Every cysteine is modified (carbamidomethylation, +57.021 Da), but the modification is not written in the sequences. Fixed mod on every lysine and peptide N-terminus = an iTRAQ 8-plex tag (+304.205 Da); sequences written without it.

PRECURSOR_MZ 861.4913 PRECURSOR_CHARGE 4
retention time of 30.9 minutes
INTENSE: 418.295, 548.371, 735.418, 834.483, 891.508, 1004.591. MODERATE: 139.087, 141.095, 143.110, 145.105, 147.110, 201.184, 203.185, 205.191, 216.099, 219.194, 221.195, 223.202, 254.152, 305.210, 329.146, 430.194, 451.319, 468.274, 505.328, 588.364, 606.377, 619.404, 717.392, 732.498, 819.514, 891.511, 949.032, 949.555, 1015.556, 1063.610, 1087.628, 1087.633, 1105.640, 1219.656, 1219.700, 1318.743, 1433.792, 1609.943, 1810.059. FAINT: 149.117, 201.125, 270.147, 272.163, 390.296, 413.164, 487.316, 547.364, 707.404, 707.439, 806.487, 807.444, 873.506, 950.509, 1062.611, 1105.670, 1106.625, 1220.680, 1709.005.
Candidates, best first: {"ISTEVGITNVDLSTVDKDQSIAPK": "confident"}
Modifications: only the fixed ones
Elemental formula: C129[13C]21H256N37[15N]3O50
Share of listed intensity explained: 71%
From protein: Dolichyl-diphosphooligosaccharide--protein glycosyltransferase subunit 2 (RPN2, A0ABI8AH34)
Location: 411-434
Observed mass: 3441.936 Da
Residues whose order the peaks leave open: D16-K17, D18-Q19
Annotated peaks: internal LS 201.125, internal TN 216.099, cleaved tag 305.210, internal NVD 329.146, a1 390.296, b1 418.295, internal TNVD 430.194, y1 451.319, b2-18 487.316, b2 505.328, y2 548.371, b3-18 588.364, b3 606.377, y3 619.404, y4 732.498, b4 735.418, a5 806.487, y5 819.514, b5 834.483, b6-18 873.506, b6 891.508, y12^2 949.032, b7 1004.591, y7 1062.611, b8-18 1087.628, b8 1105.640, b9 1219.700, b10 1318.743, b11 1433.792, y9 1609.943, y10 1709.005, y11 1810.059

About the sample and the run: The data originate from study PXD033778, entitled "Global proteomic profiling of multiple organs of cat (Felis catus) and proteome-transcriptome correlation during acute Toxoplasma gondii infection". Sample: Felis catus. Recorded for this sample: time: 7 days post-infection. The protease here was trypsin. Acquired on TripleTOF 5600.